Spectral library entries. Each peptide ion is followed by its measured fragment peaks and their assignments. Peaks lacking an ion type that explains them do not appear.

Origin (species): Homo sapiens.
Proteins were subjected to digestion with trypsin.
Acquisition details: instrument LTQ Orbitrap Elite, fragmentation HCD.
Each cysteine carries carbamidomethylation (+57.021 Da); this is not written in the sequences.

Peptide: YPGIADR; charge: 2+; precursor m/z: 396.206
136.075	55 Y immonium
155.081	7 internal PG
175.118	19 y(1)+
233.130	8 a(2)+
314.674	87 y(6)++
361.180	12 y(3)+
474.264	16 y(4)+
531.288	100 y(5)+
628.341	33 y(6)+
How sure: very high

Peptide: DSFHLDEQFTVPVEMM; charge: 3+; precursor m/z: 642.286
120.080	73 F immonium
150.058	95 y(1)+
169.133	72 internal VP-CO
197.128	80 internal VP
233.095	12 internal EM-CO
261.090	10 internal EM
281.098	32 y(2)+
326.170	100 internal PVE
459.194	11 a(4)+
486.703	10 b(8)++
487.191	21 b(4)+
600.270	26 b(5)+
601.756	20 b(10)-H2O++
606.260	24 y(5)+
715.303	32 b(6)+
844.345	36 b(7)+
972.403	48 b(8)+
1119.473	23 b(9)+
1202.514	51 b(10)-H2O+
How sure: very high

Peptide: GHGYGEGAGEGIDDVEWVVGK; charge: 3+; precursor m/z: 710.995
129.102	83 y(1)-H2O+
130.085	19 y(1)-NH3+
136.075	26 Y immonium
147.113	46 y(1)+
159.092	35 W immonium
167.093	21 a(2)+
186.089	26 internal GAG
186.122	21 y(2)-H2O+
187.071	42 internal GE
187.108	18 y(2)-NH3+
195.088	25 b(2)+
204.134	100 y(2)+
303.202	48 y(3)+
402.267	20 y(4)+
588.351	29 y(5)+
658.266	21 b(7)+
717.391	31 y(6)+
729.294	31 b(8)+
786.320	38 b(9)+
915.362	31 b(10)+
972.393	68 b(11)+
1046.530	57 y(9)+
How sure: very high